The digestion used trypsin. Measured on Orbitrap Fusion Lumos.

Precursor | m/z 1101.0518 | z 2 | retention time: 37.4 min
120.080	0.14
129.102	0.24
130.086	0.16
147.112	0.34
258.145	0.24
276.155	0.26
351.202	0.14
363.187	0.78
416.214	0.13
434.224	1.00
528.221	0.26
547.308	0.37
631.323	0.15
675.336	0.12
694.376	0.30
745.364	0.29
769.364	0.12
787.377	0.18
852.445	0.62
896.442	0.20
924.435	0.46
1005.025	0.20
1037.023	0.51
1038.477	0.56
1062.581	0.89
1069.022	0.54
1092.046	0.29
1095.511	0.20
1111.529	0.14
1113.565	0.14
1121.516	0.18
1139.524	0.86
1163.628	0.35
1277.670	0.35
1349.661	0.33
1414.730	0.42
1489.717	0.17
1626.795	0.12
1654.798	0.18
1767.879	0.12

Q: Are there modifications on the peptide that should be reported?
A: Yes; carbamidomethylation on C4.

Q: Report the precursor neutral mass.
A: Multiplying (m/z − 1.00728) by 2 gives a neutral mass of 2200.089 Da.

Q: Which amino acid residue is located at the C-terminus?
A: The residue is lysine (K).

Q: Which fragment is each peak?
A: y1+ +K at 147.112, y2+ +E at 276.155, y3+ +S at 363.187, y4+ +A at 434.224, y5+ +I at 547.308, y6+ +F at 694.376, y8+ +GT at 852.445, y10+ +PI at 1062.581, y11+ +T at 1163.628, y12+ +N at 1277.670, y13+ +H at 1414.730, b8+ at 787.377, b9+ +H at 924.435, b10+ +N at 1038.477, b11+ +T at 1139.524, b13+ +PI at 1349.661, b13++ at 675.336, b16+ +GTF at 1654.798, b17+ +I at 1767.879, y1-H2O+ at 129.102, y1-NH3+ at 130.086, y2-H2O+ at 258.145, y4-H2O+ at 416.214, b6-H2O+ at 528.221, b8-H2O+ at 769.364, b11-H2O+ at 1121.516, b15-H2O+ at 1489.717, b15-H2O++ at 745.364, a9+ at 896.442, a11+ at 1111.529, a16+ at 1626.795, prec-H2O++ at 1092.046, Imm-F at 120.080

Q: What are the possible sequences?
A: IGTC(+57.02)GGLQHNTPIGTFIASEK
Estimated probability: 99%

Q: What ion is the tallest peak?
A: m/z 434.224 is y4+: the last 4 residues (ASEK), charge 1+.